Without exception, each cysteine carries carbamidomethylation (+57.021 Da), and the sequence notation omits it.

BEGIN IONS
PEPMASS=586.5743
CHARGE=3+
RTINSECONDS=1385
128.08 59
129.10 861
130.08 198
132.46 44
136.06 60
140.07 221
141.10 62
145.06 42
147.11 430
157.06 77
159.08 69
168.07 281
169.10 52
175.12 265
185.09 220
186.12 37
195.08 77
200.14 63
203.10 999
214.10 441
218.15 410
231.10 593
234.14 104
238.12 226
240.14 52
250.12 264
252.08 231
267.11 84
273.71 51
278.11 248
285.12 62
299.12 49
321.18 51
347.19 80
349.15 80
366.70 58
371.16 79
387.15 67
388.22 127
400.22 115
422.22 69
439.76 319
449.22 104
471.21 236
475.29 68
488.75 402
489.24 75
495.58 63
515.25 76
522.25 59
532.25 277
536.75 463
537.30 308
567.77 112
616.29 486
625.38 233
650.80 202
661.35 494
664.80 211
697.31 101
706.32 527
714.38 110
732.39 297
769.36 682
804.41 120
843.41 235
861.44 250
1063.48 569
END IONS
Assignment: TEES(ph)PASDEAGEKEAK [99%]
Modified residues: phosphorylation on S4
Elemental formula: C67H109N18O35P
Theoretical neutral mass: 1756.7040 Da
Share of listed intensity explained: 48%
Bond coverage: 11 of 15
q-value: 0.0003
Protein's organism: Homo sapiens
Order taken from the database: T1-E2, E3-S4, S7-D8, G11-E12
Ions assigned: {"129.10": "y1-H2O", "130.08": "y1-NH3", "147.11": "y1", "159.08": "int. AS", "200.14": "y2-H2O", "203.10": "a2", "218.15": "y2", "231.10": "b2", "347.19": "y3", "366.70": "y7(2+)", "371.16": "int. PASD", "387.15": "int. EAGE", "422.22": "y8-H2O(2+)", "475.29": "y4", "532.25": "y10(2+)", "567.77": "y11(2+)", "616.29": "y12(2+)", "650.80": "y13-H3PO4(2+)", "661.35": "y6", "714.38": "y7-H2O", "732.39": "y7", "843.41": "y8-H2O", "861.44": "y8", "1063.48": "y10"}

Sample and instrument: Species: Homo sapiens. The sample: material: cancer cell line. Proteolysis was carried out with trypsin. For these measurements the instrument was Q Exactive Plus.